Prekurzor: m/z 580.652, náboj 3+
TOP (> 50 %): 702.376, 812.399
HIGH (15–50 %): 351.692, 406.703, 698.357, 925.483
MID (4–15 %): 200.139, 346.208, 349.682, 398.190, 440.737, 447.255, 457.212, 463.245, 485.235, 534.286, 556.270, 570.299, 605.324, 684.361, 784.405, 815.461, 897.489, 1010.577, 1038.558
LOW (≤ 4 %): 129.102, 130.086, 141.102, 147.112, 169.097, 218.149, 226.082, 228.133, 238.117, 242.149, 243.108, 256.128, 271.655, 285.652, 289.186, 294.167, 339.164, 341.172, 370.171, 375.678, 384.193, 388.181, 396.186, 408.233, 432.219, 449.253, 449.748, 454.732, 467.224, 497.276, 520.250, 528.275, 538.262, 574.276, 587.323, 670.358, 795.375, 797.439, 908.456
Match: DGRGALQNIIPASTGAAK
P(correct): 99%
Calculated monoisotopic mass: 1738.9326 Da
Backbone bonds with an ion: 13 of 17
Neutral mass: 1738.934 Da
Annotation: 702.376 (y8); 812.399 (b8); 925.483 (b9); 406.703 (b8++); 351.692 (y8++); 698.357 (b7); 897.489 (a9); 815.461 (y9); 570.299 (b6); 463.245 (b9++); 534.286 (y6); 398.190 (b8-NH3++); 605.324 (y7); 349.682 (b7++); 1038.558 (b10); 346.208 (y4); 200.139 (y2-H2O); 485.235 (internal PASTGA); 447.255 (y5); 684.361 (y8-H2O); 1010.577 (a10); 784.405 (a8); 457.212 (b5); 129.102 (y1-H2O); 256.128 (internal PAS); 141.102 (internal PA-CO); 169.097 (internal PA); 795.375 (b8-NH3); 228.133 (internal NI); 408.233 (y9++); 454.732 (b9-NH3++); 243.108 (internal QN); 908.456 (b9-NH3); 289.186 (y3); 218.149 (y2); 285.652 (b6++); 147.112 (y1); 341.172 (b7-NH3++); 670.358 (a7); 238.117 (internal PAS-H2O); 130.086 (y1-NH3); 242.149 (internal LQ)

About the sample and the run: Organisms in this study: Homo sapiens and Mus musculus. Proteolysis was carried out with trypsin. The measurements were made on Q Exactive.